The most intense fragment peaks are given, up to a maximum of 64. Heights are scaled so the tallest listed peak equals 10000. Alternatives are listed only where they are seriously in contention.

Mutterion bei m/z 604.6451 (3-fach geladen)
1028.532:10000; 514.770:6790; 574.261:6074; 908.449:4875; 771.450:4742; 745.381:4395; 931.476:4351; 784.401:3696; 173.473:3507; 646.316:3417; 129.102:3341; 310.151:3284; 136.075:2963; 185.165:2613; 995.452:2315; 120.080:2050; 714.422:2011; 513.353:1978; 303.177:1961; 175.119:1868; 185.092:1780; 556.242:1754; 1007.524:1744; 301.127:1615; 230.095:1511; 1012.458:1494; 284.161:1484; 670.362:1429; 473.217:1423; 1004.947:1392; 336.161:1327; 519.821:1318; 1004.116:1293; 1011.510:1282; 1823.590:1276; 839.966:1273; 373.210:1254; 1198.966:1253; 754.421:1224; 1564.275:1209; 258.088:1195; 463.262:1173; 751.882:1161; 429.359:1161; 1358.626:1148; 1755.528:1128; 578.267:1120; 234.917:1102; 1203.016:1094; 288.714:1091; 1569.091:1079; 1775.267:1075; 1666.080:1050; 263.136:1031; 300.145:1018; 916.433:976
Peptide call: TAHYTPLPC[Carbamidomethyl]GSNPLKR (prob. 99%)
Modified residues: carbamidomethylation on C9
Formula: C79H126N24O23S
Theoretical neutral mass: 1810.9148 Da
Precursor error: -0.8 ppm
Source protein: H/ACA ribonucleoprotein complex subunit DKC1 (Dkc1, Q9ESX5)
Protein's organism: Mus musculus
Residues the ladder does not order: T1-H3, S11-N12, P13-K15
Matched peaks: 175.119 = y1, 513.353 = y4, 714.422 = y6, 771.450 = y7, 931.476 = y8, 1028.532 = y9, 514.770 = y9(2+), 670.362 = y12(2+), 310.151 = b3, 473.217 = b4, 574.261 = b5, 336.161 = b6(2+), 784.401 = b7, 754.421 = y7-NH3, 1011.510 = y9-NH3, 230.095 = internal PC[Carbamidomethyl]-CO, 258.088 = internal PC[Carbamidomethyl], 301.127 = internal HY, 136.075 = imm. Y

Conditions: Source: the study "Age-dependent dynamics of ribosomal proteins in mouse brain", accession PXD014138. The sample was taken from Mus musculus. Experimental condition: strain: CD-1 IGS. Cleaved with trypsin. Instrument: Orbitrap Fusion.